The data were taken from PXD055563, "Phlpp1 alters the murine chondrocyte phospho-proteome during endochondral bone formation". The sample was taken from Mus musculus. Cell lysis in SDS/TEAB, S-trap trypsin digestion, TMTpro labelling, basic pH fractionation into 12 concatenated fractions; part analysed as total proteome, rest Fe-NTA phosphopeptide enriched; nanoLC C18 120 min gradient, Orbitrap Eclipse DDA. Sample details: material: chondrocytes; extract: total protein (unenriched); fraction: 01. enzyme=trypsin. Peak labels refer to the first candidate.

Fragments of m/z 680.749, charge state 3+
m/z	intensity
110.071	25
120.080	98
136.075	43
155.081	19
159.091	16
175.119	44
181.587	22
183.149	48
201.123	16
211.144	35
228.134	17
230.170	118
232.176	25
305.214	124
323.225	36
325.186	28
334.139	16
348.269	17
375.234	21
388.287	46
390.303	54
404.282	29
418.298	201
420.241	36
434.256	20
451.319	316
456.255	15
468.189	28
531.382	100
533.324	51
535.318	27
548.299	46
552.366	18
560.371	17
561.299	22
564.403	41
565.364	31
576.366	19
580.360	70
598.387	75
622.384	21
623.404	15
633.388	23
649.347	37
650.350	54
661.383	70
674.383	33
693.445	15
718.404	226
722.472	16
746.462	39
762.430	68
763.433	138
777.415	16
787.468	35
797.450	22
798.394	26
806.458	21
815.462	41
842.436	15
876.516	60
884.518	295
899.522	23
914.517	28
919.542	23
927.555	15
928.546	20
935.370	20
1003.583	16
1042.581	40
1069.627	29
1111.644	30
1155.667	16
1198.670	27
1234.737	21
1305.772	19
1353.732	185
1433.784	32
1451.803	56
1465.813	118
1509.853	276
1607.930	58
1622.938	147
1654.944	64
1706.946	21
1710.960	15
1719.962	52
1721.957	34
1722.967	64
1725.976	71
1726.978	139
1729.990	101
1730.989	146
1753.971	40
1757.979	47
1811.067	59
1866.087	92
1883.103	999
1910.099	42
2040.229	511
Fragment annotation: nothing assigned
Matches: no reliable match